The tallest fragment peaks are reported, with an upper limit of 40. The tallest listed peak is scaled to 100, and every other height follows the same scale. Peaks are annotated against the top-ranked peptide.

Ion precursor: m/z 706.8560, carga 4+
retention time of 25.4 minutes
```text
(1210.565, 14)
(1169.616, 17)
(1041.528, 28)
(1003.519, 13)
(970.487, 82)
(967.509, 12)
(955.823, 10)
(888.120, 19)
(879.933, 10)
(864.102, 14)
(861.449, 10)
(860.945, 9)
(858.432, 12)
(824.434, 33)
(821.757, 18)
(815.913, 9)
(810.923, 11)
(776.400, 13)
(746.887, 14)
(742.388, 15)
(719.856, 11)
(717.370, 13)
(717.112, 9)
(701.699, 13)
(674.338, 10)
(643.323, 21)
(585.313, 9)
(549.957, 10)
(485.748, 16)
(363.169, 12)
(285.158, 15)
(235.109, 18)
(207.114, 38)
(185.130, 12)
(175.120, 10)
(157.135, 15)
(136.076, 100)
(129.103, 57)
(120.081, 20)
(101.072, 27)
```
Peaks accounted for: immonium Y (136.076), y8 (970.487), a2 (207.114), y9 (1041.528), immonium Q (101.072), y5 (643.323), immonium F (120.081), b2 (235.109), y10 (1169.616), y8^2 (485.748), y6 (742.388), y22^3 (864.102), b3 (363.169), y1 (175.120), y10^2 (585.313)
Sequence: YAQAQARPENYTYVKAPMVGTFYR (fairly high)
Modified residues: none
Precursor mass error: +5.2 ppm
Matched intensity: 53%
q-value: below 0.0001
Measured neutral mass: 2823.395 Da
Order not fixed by the main ion series: Y1-A2, A4-V14, P17-M18, G20-Y23

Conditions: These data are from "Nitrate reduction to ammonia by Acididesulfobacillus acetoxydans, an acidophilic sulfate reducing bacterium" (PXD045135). Biological source: Acididesulfobacillus acetoxydans. The sample: strain: DSM 29876; material: cells; medium: anoxic basal medium with glycerol and yeast extract; time: mid-exponential phase; treatment: sulfate as electron acceptor (20 mM sulfate). The peptides come from proteins digested with trypsin. The spectra come from Orbitrap Exploris 480, and fragmentation was by HCD.